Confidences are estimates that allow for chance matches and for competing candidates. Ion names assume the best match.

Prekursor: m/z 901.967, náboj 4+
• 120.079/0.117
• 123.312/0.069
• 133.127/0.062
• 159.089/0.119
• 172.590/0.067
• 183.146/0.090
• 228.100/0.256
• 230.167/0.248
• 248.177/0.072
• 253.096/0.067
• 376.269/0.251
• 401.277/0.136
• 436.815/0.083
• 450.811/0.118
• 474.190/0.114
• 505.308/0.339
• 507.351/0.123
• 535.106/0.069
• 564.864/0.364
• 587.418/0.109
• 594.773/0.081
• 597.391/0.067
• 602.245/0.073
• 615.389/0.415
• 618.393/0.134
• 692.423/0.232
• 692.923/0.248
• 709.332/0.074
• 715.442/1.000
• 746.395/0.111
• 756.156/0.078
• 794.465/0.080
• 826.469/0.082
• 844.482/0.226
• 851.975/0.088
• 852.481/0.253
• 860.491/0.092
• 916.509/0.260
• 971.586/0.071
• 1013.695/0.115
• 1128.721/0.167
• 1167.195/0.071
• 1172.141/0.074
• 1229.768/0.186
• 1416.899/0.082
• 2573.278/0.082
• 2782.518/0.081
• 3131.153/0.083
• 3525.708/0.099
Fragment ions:
120.079 → immonium F
159.089 → immonium W
230.167 → cleaved tag
376.269 → y1
401.277 → b3^2
450.811 → b4^2
474.190 → int PGFGD
505.308 → y2
507.351 → b5^2
564.864 → b6^2
587.418 → b1
602.245 → int PGFGDQ
615.389 → b7^2
618.393 → y3
692.423 → b9^2
692.923 → b9^2+i
715.442 → y4
794.465 → b11^2
826.469 → y5-18
844.482 → y5
851.975 → b12^2
1013.695 → b5
1128.721 → b6
1229.768 → b7
Match: [+229.1629]-K[+229.1629]LTVIDTPGFGDQINNENC[+57.0215]WEPIEK[+229.1629]
Match probability: 99%
Lower-ranked matches: -
Modifications: a TMT 6/10/11-plex tag on the N-terminus, a TMT 6/10/11-plex tag on K1, carbamidomethylation on C19 and a TMT 6/10/11-plex tag on K25; Elemental formula: C152[13C]12H257N36[15N]3O49S; Theoretical neutral mass: 3603.8852 Da; Intensity explained: 67%; Cleavages seen: 14 of 24; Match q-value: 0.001; From protein: Neuronal-specific septin-3 (Septin3, Q9Z1S5); Location: 120-144; Organism: Mus musculus; Observed mass: 3603.839 Da

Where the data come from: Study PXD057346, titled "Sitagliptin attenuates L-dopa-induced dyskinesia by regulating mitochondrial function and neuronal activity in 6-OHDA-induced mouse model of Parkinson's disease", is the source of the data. The sample under study is from Mus musculus. Sample conditions: run type: fraction series; material: striatum; mixed conditions: vehicle + L-dopa and sitagliptin + L-dopa; fraction: fraction 05. Protease: trypsin. The mass spectrometer used was Orbitrap Exploris 240, with HCD as the fragmentation method.